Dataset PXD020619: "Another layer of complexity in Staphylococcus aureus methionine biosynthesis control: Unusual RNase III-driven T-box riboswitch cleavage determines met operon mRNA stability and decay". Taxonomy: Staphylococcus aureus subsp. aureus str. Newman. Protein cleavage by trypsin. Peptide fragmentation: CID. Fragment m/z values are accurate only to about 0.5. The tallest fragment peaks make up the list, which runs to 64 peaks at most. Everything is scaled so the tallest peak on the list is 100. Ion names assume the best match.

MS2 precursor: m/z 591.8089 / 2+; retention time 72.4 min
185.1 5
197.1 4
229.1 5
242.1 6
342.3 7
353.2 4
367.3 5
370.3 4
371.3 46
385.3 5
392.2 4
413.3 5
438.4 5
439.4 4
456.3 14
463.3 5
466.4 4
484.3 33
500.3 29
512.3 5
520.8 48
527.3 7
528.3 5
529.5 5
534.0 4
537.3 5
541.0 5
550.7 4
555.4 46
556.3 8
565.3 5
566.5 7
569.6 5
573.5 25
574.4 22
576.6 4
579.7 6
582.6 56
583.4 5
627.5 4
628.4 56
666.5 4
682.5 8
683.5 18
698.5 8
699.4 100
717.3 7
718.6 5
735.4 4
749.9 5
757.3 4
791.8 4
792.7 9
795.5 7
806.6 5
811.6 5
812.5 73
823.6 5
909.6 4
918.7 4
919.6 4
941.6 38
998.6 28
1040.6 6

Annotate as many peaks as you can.
y5+ (699.4); y6+ (812.5); prec-H2O++ (582.6); y4+ (628.4); y8++ (520.8); y2+ or b4+ (371.3); b6+ (555.4); y7+ (941.6); b5+ (484.3); y3+ (500.3); b9+ (998.6); b7+ (683.5); a5+ (456.3); y5-NH3+ (682.5); b6+ M+1 (556.3); b3+ (242.1); y8+ (1040.6); b6-H2O+ (537.3); y1+ (185.1); b5-H2O+ (466.4); b7-NH3+ (666.5)

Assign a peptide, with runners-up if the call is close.
AAVELAQEWR[Label:13C(6)15N(4)] - high

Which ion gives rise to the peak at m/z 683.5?
Assignment for m/z 683.5: b7+, i.e. the first 7 residues (AAVELAQ), charge 1+.

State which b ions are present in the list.
b3, b5, b6, b7 and b9.

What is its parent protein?
ATP-dependent protease subunit HslV (hslV, A6QGF3), residues 83 to 92.